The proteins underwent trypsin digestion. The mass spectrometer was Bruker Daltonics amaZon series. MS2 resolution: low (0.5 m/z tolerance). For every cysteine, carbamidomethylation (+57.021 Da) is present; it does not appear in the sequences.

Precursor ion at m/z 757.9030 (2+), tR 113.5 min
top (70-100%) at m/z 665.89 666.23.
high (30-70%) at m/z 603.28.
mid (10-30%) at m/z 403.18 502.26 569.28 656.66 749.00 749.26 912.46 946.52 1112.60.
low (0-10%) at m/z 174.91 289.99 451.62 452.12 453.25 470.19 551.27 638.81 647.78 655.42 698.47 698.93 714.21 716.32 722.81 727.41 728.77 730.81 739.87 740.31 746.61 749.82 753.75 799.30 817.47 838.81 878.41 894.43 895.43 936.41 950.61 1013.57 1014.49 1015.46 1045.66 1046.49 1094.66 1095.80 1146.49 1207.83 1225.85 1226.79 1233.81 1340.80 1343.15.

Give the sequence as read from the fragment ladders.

Precursor at m/z 757.9030 and 2+, hence neutral mass 1513.791 Da.

Reading the y ions from the C-terminus, with water plus a proton (19.018) as the start:
y2 289.99: +270.97 = maybe D + R; order not shown
y3 403.18: +113.19 = L/I
y4 502.26: +99.08 = V
y5 603.28: +101.02 = T
y6 716.32: +113.04 = L/I
y7 817.47: +101.15 = T
y8 946.52: +129.05 = E
y9 1045.66: +99.14 = V
Last y ion to whole peptide (MH+): 469.14 = a gap of unknown composition

We read the b series from the N-terminus, starting from a proton (1.007):
b(n) 470.19: +469.18 = a gap of unknown composition
b(n) 569.28: +99.09 = V
b(n) 799.30: +230.02 = maybe D + D, or E + T, or M + V; order not shown
b(n) 912.46: +113.16 = L/I
b(n) 1013.57: +101.11 = T
b(n) 1112.60: +99.03 = V
b(n) 1225.85: +113.25 = L/I
b(n) 1340.80: +114.95 = D
Interval from the last b ion to the full peptide (MH+ less H2O): 155.99 = R

Putting the steps together: {469.18}VETLTVLDR. This is not a full sequence. L is written for L/I.

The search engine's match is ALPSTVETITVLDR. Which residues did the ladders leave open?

- ALPST: calculated 469.254, observed 469.18
Whole peptide: calculated 1513.835 Da, measured 1513.791.

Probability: 0.99
Peak annotations: 289.99 (y2), 403.18 (y3), 502.26 (y4), 603.28 (y5), 716.32 (y6), 817.47 (y7), 946.52 (y8), 1045.66 (y9), 665.89 (y12++), 470.19 (b5), 569.28 (b6), 799.30 (b8), 912.46 (b9), 1013.57 (b10), 1112.60 (b11), 1225.85 (b12), 1340.80 (b13), 551.27 (b6-H2O), 894.43 (b9-H2O), 1094.66 (b11-H2O), 749.00 (parent-H2O++), 895.43 (b9-H2O M+1), 1014.49 (b10 M+1), 1046.49 (y9 M+1)